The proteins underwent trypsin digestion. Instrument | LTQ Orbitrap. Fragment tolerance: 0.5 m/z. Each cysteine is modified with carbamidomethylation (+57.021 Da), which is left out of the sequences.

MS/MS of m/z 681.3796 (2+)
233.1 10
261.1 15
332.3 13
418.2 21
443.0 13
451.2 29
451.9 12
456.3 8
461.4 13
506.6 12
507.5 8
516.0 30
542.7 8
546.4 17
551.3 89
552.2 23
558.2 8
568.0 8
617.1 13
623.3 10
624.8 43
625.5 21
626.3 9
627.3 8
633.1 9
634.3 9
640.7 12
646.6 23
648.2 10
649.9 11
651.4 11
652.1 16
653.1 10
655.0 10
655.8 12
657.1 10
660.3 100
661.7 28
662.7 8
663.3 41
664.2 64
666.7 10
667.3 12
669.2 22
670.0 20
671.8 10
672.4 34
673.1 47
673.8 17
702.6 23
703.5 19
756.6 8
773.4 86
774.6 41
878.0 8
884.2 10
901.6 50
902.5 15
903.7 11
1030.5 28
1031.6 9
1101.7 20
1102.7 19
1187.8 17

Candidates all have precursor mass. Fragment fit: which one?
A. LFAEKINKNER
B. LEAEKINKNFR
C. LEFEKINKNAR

Choice A, LFAEKINKNER.

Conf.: firm
Interpreted peaks:
| m/z | ion |
|---|---|
| 233.1 | a2 |
| 261.1 | b2 |
| 332.3 | b3 |
| 418.2 | y3 |
| 451.2 | y7²⁺ |
| 516.0 | y8²⁺ |
| 546.4 | y4 |
| 551.3 | y9²⁺ |
| 624.8 | y10²⁺ |
| 660.3 | y5 |
| 672.4 | prec-H2O²⁺ |
| 702.6 | b6 |
| 773.4 | y6 |
| 901.6 | y7 |
| 902.5 | y7+i |
| 1030.5 | y8 |
| 1031.6 | y8+i |
| 1101.7 | y9 |
| 1187.8 | b10 |